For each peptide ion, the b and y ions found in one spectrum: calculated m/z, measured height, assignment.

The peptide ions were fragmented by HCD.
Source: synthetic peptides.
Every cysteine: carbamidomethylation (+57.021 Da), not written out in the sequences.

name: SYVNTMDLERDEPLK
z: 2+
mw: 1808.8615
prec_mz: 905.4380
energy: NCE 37
x: [147.113, 251.103, 260.197, 350.171, 357.250, 464.214, 486.292, 500.277, 565.262, 601.319, 623.311, 673.835, 730.856, 757.420, 780.390, 861.922, 886.463, 999.547, 1114.574, 1209.557, 1245.614, 1324.584, 1346.662, 1453.626, 1460.705, 1559.773]
abundance: [26, 100, 11, 15, 32, 4, 6, 2, 4, 4, 2, 4, 7, 12, 6, 1, 8, 33, 26, 2, 27, 10, 20, 9, 24, 6]
annotation: ["y1", "b2", "y2", "b3", "y3", "b4", "y4", "y8²⁺", "b5", "y5", "y10²⁺", "y11²⁺", "y12²⁺", "y6", "y13²⁺", "y14²⁺", "y7", "y8", "y9", "b10", "y10", "b11", "y11", "b12", "y12", "y13"]

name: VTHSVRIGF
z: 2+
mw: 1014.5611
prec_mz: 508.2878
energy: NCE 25
x: [166.086, 201.123, 223.108, 336.192, 338.182, 340.696, 397.238, 408.230, 425.748, 458.754, 492.293, 591.361, 678.393, 680.384, 815.452, 850.489]
abundance: [7, 8, 8, 2, 8, 3, 5, 100, 7, 36, 3, 8, 31, 2, 20, 3]
annotation: ["y1", "b2", "y2", "y3", "b3", "b6²⁺", "b7²⁺", "y7²⁺", "b8²⁺", "y8²⁺", "y4", "y5", "y6", "b6", "y7", "b8"]

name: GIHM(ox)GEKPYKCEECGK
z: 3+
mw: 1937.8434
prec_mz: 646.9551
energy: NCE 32
x: [147.113, 204.134, 308.172, 364.165, 455.207, 585.750, 641.271, 649.797, 742.829, 782.281, 816.347, 884.876, 910.376, 1073.439, 1170.492]
abundance: [38, 28, 73, 29, 18, 55, 40, 47, 58, 47, 100, 21, 35, 17, 40]
annotation: ["y1", "y2", "b3", "y3", "b4", "y9²⁺", "b6", "y10²⁺", "y12²⁺", "y6", "y13²⁺", "y14²⁺", "y7", "y8", "y9"]

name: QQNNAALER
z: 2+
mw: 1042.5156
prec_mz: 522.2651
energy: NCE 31
x: [175.119, 257.124, 304.162, 417.246, 488.283, 559.320, 673.363, 787.406]
abundance: [100, 11, 42, 60, 87, 55, 42, 82]
annotation: ["y1", "b2", "y2", "y3", "y4", "y5", "y6", "y7"]